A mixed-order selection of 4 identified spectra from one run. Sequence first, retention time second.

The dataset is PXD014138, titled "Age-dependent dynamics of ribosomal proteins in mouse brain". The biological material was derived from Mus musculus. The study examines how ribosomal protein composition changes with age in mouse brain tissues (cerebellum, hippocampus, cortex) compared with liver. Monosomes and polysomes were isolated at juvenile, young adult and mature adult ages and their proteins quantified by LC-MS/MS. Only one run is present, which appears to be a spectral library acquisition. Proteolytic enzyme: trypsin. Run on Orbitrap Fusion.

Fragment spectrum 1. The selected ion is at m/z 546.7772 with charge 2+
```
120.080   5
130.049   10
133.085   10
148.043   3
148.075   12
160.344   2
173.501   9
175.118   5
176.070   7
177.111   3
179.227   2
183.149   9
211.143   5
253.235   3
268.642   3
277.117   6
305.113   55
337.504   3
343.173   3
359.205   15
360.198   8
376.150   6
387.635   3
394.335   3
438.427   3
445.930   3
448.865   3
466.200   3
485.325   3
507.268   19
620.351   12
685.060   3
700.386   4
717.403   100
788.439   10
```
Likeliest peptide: (+27.99)-FEAPLFNAR [fairly confident]
Marked peaks: y6 at 717.403; b2 at 305.113; y4 at 507.268; y6++ at 359.205; y5 at 620.351; a1 at 148.075; y7 at 788.439; internal PL-CO at 183.149; y3 at 360.198; b1 at 176.070; b3 at 376.150; a2 at 277.117; y1 at 175.118; internal PL at 211.143; immonium F at 120.080; y3-NH3 at 343.173
RT: 79.8 min

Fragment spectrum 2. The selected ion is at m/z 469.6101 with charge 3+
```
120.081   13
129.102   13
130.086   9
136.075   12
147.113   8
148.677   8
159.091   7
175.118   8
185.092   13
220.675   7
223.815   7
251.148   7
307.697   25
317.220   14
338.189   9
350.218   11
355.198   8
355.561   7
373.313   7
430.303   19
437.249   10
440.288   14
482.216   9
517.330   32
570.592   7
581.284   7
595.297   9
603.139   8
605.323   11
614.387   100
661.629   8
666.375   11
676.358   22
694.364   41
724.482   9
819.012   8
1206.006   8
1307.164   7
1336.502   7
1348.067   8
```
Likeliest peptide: VLHSWAVPSLGLK [confident]
Marked peaks: y6 at 614.387; b6 at 694.364; y5 at 517.330; y6++ at 307.697; b6-H2O at 676.358; y4 at 430.303; y3 at 317.220; y1-H2O at 129.102; internal PS at 185.092; b5-H2O at 605.323; b3 at 350.218; a6 at 666.375; b4 at 437.249; internal HSWA at 482.216; y1-NH3 at 130.086; internal AVPS at 355.198; y1 at 147.113; immonium W at 159.091; internal LH at 251.148
RT: 62.0 min

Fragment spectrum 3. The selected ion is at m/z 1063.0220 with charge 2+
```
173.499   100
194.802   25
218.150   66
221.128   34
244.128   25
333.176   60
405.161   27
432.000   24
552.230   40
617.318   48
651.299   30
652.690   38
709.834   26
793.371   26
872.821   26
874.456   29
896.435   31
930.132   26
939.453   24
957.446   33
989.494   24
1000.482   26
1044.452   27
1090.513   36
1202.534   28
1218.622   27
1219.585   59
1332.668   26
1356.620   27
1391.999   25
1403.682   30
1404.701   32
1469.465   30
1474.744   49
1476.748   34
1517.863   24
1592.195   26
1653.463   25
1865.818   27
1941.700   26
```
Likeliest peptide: FTTSDVAAIETDKEGVQN(+0.98)AK [confident]
Marked peaks: y2 at 218.150; y3 at 333.176; y11 at 1219.585; y14 at 1474.744; y6 at 617.318; b5 at 552.230; a2 at 221.128; b6 at 651.299; y13 at 1403.682; y8 at 874.456; y11-NH3 at 1202.534; internal TTSD at 405.161; b8 at 793.371; y12 at 1332.668; internal DK at 244.128; y9 at 989.494
RT: 51.0 min

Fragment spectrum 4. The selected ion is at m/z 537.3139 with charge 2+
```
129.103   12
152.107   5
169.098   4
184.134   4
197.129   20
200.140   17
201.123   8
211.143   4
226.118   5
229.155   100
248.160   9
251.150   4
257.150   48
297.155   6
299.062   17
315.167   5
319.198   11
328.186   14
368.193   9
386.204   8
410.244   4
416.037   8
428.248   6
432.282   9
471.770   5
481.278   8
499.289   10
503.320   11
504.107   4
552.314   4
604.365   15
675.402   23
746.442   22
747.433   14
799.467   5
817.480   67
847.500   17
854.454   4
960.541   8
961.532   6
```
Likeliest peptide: LE(+14.02)AAATALATK [fairly confident]
Marked peaks: a2 at 229.155; y9 at 817.480; b2 at 257.150; y7 at 675.402; y8 at 746.442; y6 at 604.365; b3 at 328.186; y1-H2O at 129.103; y5 at 503.320; y3 at 319.198; y4 at 432.282; y2 at 248.160; y10 at 960.541; internal AAAT at 315.167; y9-H2O at 799.467; y10-H2O++ at 471.770
RT: 46.8 min